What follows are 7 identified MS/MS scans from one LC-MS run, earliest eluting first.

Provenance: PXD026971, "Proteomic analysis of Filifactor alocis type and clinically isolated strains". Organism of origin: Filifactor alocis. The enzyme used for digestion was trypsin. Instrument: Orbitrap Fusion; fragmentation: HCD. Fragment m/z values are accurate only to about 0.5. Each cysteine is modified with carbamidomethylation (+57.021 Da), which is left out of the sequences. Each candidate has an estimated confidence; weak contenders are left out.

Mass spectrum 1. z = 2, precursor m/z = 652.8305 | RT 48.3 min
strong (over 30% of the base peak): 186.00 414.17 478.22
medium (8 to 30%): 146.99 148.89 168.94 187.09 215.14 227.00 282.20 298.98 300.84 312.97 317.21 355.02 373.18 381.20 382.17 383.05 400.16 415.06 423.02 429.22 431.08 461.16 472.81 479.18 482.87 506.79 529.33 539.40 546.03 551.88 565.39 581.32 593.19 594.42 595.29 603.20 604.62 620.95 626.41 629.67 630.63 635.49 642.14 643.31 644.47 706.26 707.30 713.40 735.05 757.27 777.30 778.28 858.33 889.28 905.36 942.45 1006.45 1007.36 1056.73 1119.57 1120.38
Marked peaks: 478.22 y4+, 186.00 b2+, 479.18 y4+ isotope, 298.98 b3+, 777.30 y7+, 168.94 b2-NH3+, 1006.45 y9+, 593.19 y5+, 778.28 y7+ isotope, 1007.36 y9+ isotope, 581.32 b6-H2O+, 400.16 b4+, 146.99 y1+, 706.26 y6+, 382.17 b4-H2O+, 905.36 y8+, 1119.57 y10+, 461.16 y4-NH3+, 381.20 y3+
Likeliest peptide: GQLTQAIDPSM[Oxidation]K
How sure: 99%
Molecular formula: C54H93N15O20S
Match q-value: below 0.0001
From protein: Large ribosomal subunit protein uL6 (rplF, D6GQ57)
Residues: 32-43
Order not fixed by the main ion series: G1-Q2, S10-M11

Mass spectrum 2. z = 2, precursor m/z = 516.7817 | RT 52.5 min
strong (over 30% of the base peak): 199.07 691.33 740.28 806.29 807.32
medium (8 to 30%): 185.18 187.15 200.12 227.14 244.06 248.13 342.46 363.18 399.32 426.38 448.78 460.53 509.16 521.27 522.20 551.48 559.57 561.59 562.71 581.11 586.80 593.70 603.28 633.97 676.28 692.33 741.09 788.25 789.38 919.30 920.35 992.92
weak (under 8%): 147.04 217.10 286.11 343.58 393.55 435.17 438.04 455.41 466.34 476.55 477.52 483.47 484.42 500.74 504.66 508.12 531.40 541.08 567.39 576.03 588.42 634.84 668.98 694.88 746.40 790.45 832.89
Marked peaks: 806.29 y8+, 199.07 a2+, 691.33 y7+, 807.32 y8+ isotope, 227.14 b2+, 521.27 y5+, 919.30 y9+, 460.53 y9++, 248.13 y2+, 920.35 y9+ isotope, 399.32 b4+, 692.33 y7+ isotope, 363.18 y3+, 522.20 y5+ isotope, 147.04 y1+
Likeliest peptide: LLDGISADTK
How sure: 99%
Molecular formula: C44H77N11O17
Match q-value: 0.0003
From protein: Rubredoxin (HMPREF0389_01209, D6GSX2)
Residues: 68-77
Order not fixed by the main ion series: S6-A7

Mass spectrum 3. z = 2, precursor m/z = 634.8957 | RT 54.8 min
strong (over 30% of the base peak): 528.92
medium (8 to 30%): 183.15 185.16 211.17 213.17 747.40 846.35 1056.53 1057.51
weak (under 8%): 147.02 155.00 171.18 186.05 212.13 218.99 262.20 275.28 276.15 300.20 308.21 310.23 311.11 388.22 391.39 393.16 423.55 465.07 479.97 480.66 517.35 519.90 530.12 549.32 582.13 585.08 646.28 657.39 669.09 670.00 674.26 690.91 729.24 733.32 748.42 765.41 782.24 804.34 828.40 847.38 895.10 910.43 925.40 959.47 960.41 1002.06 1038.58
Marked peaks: 528.92 y9++, 1056.53 y9+, 846.35 y7+, 185.16 a2+, 747.40 y6+, 1057.51 y9+ isotope, 213.17 b2+, 959.47 y8+, 519.90 y9-H2O++, 847.38 y7+ isotope, 310.23 b3+, 748.42 y6+ isotope, 960.41 y8+ isotope, 828.40 y7-H2O+, 480.66 y8++
Likeliest peptide: VLPLVTEEIKK
How sure: 99%
Molecular formula: C59H105N13O17
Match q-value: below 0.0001
From protein: Electron transfer flavoprotein FAD-binding domain protein (etfA, D6GPW9)
Residues: 311-321
Order not fixed by the main ion series: V1-L2, T6-K11

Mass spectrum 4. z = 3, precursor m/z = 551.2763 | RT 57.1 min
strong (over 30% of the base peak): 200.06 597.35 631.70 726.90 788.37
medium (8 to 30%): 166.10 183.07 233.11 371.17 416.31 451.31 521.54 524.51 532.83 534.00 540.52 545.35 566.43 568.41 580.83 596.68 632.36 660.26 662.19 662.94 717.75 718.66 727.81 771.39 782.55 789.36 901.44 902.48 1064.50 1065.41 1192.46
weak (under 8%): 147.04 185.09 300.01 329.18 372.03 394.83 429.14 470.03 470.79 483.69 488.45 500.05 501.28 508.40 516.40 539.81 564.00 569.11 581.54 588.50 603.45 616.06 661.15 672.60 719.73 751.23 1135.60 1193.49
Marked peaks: 726.90 y12++, 788.37 y6+, 200.06 b2+, 901.44 y7+, 1064.50 y8+, 596.68 y10++, 183.07 b2-NH3+, 662.19 y11++, 532.83 y8++, 717.75 y12-H2O++, 660.26 y5+, 902.48 y7+ isotope, 1192.46 y10+, 568.41 y9++, 789.36 y6+ isotope, 1065.41 y8+ isotope, 771.39 y6-NH3+, 451.31 y7++, 416.31 y3+, 329.18 b3+, 500.05 b5-NH3+, 1193.49 y10+ isotope, 147.04 y1+, 394.83 y6++, 1135.60 y9+, 661.15 y5+ isotope, 751.23 b7+
Likeliest peptide: AQEMGAYLQDELRK
How sure: 99%
Molecular formula: C70H114N20O24S
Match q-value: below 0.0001
From protein: Acetylornithine aminotransferase (argD, D6GTY0)
Residues: 313-326
Order not fixed by the main ion series: A1-Q2, D10-E11, L12-R13

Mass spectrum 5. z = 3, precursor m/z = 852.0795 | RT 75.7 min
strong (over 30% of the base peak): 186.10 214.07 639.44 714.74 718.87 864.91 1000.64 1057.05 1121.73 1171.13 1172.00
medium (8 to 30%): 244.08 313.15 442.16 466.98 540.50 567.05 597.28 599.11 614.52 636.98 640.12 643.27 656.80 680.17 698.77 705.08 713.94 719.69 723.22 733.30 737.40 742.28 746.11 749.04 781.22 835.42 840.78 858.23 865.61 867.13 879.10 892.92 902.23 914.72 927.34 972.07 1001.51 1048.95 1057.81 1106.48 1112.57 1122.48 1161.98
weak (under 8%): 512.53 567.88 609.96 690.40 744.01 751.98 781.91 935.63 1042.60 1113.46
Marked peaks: 1171.13 y21++, 186.10 a2+, 1121.73 y20++, 1057.05 y19++, 1000.64 y18++, 214.07 b2+, 864.91 y15++, 244.08 y2+, 914.72 y16++, 313.15 b3+, 713.94 y13-H2O++, 723.22 y13++, 781.22 y21+++, 442.16 b4+, 972.07 y17++, 609.96 y16+++, 935.63 a9+
Likeliest peptide: NVVELGDVHFDSHGEANLFTEPK
How sure: 99%
Molecular formula: C113H168N30O38
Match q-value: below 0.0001
From protein: Desulfoferrodoxin ferrous iron-binding domain protein (HMPREF0389_00796, D6GQ21)
Residues: 68-90
Order not fixed by the main ion series: N1-V2, H9-F10, D11-E21, P22-K23

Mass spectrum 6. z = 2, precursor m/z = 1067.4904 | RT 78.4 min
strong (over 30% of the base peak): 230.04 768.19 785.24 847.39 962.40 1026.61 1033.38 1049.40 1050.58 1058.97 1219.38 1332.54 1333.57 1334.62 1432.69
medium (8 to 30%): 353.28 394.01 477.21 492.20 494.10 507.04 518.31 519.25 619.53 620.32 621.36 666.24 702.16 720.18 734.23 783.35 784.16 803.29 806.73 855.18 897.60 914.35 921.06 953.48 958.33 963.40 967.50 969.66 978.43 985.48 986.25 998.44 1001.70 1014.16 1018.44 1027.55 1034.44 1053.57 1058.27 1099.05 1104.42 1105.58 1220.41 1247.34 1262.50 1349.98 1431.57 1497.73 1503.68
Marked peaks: 1333.57 y12+, 1334.62 y12+ isotope, 230.04 b2+, 962.40 y8+, 1033.38 y9+, 847.39 y7+, 734.23 y6+, 963.40 y8+ isotope, 1058.27 parent-H2O++, 492.20 y4+, 620.32 y5+, 784.16 b6-NH3+, 1034.44 y9+ isotope
Likeliest peptide: QTYM[Oxidation]NFSNVADLNQSMVR
How sure: 85%
Molecular formula: C89H140N26O31S2
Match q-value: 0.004
From protein: Type IV pilus assembly protein PilM (HMPREF0389_00416, D6GS60)
Residues: 365-382
Order not fixed by the main ion series: Q1-T2, Y3-F6, S7-V9, S15-R18

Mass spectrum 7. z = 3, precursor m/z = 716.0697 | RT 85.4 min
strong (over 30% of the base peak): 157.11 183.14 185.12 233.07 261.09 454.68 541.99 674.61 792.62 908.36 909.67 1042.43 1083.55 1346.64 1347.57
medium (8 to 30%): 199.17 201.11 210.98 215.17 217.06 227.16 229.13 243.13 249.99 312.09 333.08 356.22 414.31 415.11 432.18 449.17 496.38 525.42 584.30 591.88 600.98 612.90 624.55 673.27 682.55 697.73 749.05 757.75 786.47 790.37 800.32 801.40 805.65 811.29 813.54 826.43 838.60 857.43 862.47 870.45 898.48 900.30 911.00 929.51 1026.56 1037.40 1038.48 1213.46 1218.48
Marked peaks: 908.36 y8+, 454.68 y8++, 1346.64 y12+, 185.12 b2+, 1347.57 y12+ isotope, 157.11 a2+, 682.55 y6+, 811.29 y7+, 1037.40 y9+, 800.32 b8+, 1038.48 y9+ isotope, 201.11 y2-NH3+
Likeliest peptide: AIIAQGFVPIVEPEVDIHAK
How sure: 90%
Molecular formula: C100H160N24O28
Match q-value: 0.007
From protein: fructose-bisphosphate aldolase (HMPREF0389_00042, D6GR38)
Residues: 164-183
Order not fixed by the main ion series: A1-I2, I3-V8, P9-V11, V15-K20